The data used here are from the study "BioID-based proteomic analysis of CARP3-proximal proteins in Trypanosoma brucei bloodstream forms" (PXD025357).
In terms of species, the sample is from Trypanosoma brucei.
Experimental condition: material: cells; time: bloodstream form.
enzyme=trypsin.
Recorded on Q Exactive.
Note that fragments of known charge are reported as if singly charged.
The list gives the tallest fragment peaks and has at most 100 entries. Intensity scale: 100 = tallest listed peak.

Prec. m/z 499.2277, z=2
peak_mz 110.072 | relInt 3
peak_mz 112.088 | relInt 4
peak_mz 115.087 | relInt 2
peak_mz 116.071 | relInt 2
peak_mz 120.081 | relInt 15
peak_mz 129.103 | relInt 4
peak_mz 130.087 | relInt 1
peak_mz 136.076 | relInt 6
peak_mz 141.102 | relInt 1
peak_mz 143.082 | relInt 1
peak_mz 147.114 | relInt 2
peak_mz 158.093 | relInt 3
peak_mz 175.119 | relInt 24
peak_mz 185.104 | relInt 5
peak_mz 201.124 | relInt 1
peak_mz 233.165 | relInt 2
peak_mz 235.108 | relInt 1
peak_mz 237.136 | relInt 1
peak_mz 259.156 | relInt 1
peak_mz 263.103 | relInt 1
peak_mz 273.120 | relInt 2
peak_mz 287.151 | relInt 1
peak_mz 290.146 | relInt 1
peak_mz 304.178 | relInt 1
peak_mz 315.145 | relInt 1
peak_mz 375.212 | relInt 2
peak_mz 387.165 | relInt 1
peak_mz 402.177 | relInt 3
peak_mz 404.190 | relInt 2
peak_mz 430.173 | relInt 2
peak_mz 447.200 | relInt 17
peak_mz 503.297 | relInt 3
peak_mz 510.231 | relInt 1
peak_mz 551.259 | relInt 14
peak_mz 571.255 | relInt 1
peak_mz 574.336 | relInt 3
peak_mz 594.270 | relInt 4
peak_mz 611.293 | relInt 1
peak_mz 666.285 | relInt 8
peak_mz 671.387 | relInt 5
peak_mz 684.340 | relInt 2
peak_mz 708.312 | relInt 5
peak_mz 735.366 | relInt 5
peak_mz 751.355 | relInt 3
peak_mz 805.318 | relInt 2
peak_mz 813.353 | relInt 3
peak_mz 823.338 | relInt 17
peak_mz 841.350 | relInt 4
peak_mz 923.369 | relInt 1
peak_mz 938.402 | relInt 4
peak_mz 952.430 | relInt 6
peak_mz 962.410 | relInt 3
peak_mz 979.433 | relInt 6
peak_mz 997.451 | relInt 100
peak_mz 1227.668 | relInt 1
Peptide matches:
1. [Formyl]-RFDFNDR [0.85]
2. none of these [0.15]
Modifications: formylation on the N-terminus | Chemical formula: C43H60N14O14 | Mass error: -0.5 ppm | Intensity explained: 73% | Bonds covered: 6 of 6 | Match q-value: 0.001 | From protein: Sodium stibogluconate resistance protein (Tb07.27E10.660, Q57ZF5) | Protein's organism: Trypanosoma brucei | Measured neutral mass: 996.441 Da | Stretches of unproven order: none
Interpreted peaks: 112.088: immonium R-NH3 | 120.081: immonium F | 158.093: y1-NH3 | 175.119: y1 | 185.104: b1 | 235.108: int FD-CO | 263.103: int FD | 273.120: y2-NH3 | 290.146: y2 | 304.178: a2 | 315.145: b2-NH3 | 387.165: y3-NH3 | 404.190: y3 | 430.173: b3-NH3 | 447.200: b3 | 551.259: y4 | 594.270: b4 | 666.285: y5 | 708.312: b5 | 813.353: y6 | 823.338: b6 | 997.451: precursor